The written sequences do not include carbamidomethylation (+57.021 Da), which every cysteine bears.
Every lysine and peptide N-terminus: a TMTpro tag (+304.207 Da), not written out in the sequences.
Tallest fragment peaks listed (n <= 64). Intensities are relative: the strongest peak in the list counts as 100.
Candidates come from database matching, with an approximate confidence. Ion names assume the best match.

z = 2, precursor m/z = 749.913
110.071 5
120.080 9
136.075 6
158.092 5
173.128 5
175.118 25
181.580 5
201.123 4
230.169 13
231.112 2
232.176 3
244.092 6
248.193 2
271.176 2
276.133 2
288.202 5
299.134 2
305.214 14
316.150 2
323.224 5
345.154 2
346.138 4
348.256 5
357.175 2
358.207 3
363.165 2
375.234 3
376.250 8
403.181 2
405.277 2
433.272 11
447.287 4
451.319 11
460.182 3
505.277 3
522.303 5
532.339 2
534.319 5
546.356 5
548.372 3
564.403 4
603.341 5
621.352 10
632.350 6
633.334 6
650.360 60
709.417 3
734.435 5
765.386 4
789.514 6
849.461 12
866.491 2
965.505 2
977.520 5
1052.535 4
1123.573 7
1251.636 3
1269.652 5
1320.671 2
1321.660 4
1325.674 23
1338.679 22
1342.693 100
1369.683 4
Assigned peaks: 120.080: immonium F, 158.092: y1-NH3, 173.128: int. SI-CO, 175.118: y1, 201.123: int. SI, 244.092: int. DQ, 271.176: y2-NH3, 276.133: int. QF, 288.202: y2, 305.214: cleaved tag, 316.150: int. SID, 345.154: int. QFS-H2O, 348.256: a1, 357.175: int. IDQ, 358.207: y3-NH3, 363.165: int. QFS, 375.234: y3, 376.250: b1, 403.181: int. SSID, 447.287: b2, 505.277: y4-NH3, 522.303: y4, 534.319: b3, 603.341: b4-H2O, 621.352: b4, 632.350: y5-H2O, 633.334: y5-NH3, 650.360: y5, 734.435: b5, 765.386: y6, 849.461: b6, 965.505: y8, 977.520: b7, 1052.535: y9, 1123.573: y10
Best candidate: AASSIDQFSIR
Posterior probability: 99%
Bond coverage: 10 of 10 | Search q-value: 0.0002 | From protein: Golgin subfamily A member 5 (Golga5, Q9QYE6) | Species: Mus musculus | Observed mass: 1497.811 Da | Stretches of unproven order: none

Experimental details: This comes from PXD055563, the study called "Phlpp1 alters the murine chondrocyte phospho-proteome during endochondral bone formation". Species of origin: Mus musculus. The sample: material: chondrocytes; extract: total protein (unenriched); fraction: 03. Digestion protease: trypsin. Measured on Orbitrap Fusion Lumos.